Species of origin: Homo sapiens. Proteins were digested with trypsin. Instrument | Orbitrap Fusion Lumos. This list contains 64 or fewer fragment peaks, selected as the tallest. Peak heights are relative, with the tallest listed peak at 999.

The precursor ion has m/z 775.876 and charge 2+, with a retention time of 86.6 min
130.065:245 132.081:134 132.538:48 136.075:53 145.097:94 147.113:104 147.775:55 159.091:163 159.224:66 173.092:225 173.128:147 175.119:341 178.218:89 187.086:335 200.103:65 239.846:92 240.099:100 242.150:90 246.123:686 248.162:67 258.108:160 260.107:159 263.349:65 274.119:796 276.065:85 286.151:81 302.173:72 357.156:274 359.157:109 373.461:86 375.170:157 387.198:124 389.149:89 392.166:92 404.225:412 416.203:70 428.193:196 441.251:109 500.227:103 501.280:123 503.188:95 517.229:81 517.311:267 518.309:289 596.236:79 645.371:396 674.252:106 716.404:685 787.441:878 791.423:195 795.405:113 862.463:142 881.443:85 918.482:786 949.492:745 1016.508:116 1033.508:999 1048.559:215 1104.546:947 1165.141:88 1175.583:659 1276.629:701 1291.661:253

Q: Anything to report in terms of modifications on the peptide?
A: Yes; carbamidomethylation on C2 and carbamidomethylation on C8.

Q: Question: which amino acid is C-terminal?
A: Arginine [R].

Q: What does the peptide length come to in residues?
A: Peptide length = 13 residues.

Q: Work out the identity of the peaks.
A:
y1 +R	175.12
y4 +PVF	518.31
y6 +C(cam)I	791.42
y7 +A	862.46
y8 +S	949.49
y9 +V	1048.56
y11 +DQ	1291.66
b2 +VC(cam)	260.11
b4 +DQ	503.19
y3-NH3	404.23
y4-NH3	501.28

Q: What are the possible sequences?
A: VC(cam)DQVSAC(cam)IPVFR - confident

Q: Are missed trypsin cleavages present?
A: None.

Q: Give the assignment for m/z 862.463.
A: It is y7 at m/z 862.463: the last 7 residues (ACIPVFR), charge 1+.